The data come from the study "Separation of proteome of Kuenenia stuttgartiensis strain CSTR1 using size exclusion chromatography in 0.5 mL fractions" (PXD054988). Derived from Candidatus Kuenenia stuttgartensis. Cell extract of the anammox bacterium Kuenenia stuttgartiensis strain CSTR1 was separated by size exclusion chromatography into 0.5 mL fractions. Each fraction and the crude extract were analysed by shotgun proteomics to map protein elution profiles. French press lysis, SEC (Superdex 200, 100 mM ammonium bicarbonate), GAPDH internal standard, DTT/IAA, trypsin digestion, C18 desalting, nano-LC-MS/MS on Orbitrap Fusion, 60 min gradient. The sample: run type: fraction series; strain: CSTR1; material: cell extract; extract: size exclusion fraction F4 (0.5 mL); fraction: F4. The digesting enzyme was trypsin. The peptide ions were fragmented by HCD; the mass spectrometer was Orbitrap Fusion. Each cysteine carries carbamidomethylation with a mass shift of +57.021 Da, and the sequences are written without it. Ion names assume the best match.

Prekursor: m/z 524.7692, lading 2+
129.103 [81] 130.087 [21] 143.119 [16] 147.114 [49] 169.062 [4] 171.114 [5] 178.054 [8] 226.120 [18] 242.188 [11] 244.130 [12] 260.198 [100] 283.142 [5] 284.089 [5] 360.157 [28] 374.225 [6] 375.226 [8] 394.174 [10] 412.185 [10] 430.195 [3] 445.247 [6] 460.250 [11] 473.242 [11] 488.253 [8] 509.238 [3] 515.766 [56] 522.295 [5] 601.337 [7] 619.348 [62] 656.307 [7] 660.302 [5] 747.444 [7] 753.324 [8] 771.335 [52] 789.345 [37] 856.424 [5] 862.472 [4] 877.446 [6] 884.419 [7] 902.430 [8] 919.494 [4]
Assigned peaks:
mz,ion
147.114,y1
260.198,y2
375.226,y3
522.295,y4
619.348,y5
747.444,y6
374.225,y6^2
862.472,y7
919.494,y8
460.250,y8^2
430.195,b4
789.345,b7
902.430,b8
129.103,y1-H2O
130.087,y1-NH3
242.188,y2-H2O
601.337,y5-H2O
169.062,b2-H2O
284.089,b3-H2O
412.185,b4-H2O
509.238,b5-H2O
656.307,b6-H2O
771.335,b7-H2O
884.419,b8-H2O
515.766,prec-H2O^2
244.130,internal DK
360.157,internal PFD
473.242,internal PFDL
488.253,internal DKPF
Putative peptide: EGDKPFDLK [confident]
PTMs: none
Formula: C47H73N11O16
Calculated mass: 1047.5237 Da
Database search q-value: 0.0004
Neutral mass: 1047.524 Da